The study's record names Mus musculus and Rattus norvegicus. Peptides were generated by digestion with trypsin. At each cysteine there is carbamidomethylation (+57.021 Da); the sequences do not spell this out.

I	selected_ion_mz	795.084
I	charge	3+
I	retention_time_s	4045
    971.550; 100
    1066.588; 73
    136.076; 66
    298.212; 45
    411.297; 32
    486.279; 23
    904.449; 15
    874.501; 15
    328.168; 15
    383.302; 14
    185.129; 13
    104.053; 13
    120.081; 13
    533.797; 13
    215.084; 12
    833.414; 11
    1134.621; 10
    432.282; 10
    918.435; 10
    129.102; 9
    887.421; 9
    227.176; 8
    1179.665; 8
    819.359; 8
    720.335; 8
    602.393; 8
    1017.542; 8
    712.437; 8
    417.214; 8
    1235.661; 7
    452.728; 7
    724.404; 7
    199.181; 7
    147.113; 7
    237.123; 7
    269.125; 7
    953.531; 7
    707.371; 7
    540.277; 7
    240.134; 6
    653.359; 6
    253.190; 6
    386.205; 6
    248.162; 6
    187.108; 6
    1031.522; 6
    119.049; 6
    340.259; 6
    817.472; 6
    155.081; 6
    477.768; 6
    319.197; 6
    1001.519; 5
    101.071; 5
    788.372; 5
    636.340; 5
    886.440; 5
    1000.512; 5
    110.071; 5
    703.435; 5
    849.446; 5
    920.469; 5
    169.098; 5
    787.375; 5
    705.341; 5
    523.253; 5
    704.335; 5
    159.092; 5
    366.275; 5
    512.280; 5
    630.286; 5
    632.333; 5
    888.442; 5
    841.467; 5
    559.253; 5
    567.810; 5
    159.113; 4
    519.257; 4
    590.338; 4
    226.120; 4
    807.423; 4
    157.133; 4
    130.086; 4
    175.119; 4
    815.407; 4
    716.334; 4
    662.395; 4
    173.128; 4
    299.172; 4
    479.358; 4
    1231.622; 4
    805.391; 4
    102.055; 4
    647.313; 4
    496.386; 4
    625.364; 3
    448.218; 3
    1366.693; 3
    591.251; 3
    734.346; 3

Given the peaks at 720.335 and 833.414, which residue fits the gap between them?
A difference of 113.079 is observed; it matches leucine or isoleucine (L/I), residue mass 113.084.

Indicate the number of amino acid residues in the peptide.
23 residues.

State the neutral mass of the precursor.
With 1.00728 as the proton mass, (m/z − 1.00728) × 3 = 2382.230 Da.

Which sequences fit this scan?
VSAQGYNLALMTYPGNTGLLATK (confidence 99%)

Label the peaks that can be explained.
101.071 is imm. Q, 104.053 is imm. M, 129.102 is y1-18, 130.086 is y1-17, 136.076 is imm. Y, 147.113 is y1, 155.081 is int PG, 157.133 is int LA-28, 159.113 is a2, 169.098 is b2-18, 185.129 is int LA, 187.108 is b2, 199.181 is int LL-28, 227.176 is int LL, 240.134 is b3-18, 248.162 is y2, 269.125 is int PGN, 298.212 is int LAL, 299.172 is int NLA, 319.197 is y3, 386.205 is b4, 417.214 is int ALMT, 432.282 is y4, 448.218 is int GYNL, 477.768 is y10-17(2+), 486.279 is y10(2+), 540.277 is int PGNTGL, 567.810 is y11(2+), 602.393 is y6, 703.435 is y7, 720.335 is b7, 815.407 is b8-18, 817.472 is y8, 833.414 is b8, 874.501 is y9, 886.440 is b9-18, 887.421 is b9-17, 904.449 is b9, 953.531 is y10-18, 971.550 is y10, 1000.512 is b10-17, 1001.519 is b10-17 13C, 1017.542 is b10, 1134.621 is y11, 1231.622 is b12-18, 1235.661 is y12, 1366.693 is y13

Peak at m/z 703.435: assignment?
The ion at m/z 703.435 is y7, corresponding to the last 7 residues (TGLLATK), charge 1+.

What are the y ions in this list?
y1, y2, y3, y4, y6, y7, y8, y9, y10, y11, y12 and y13.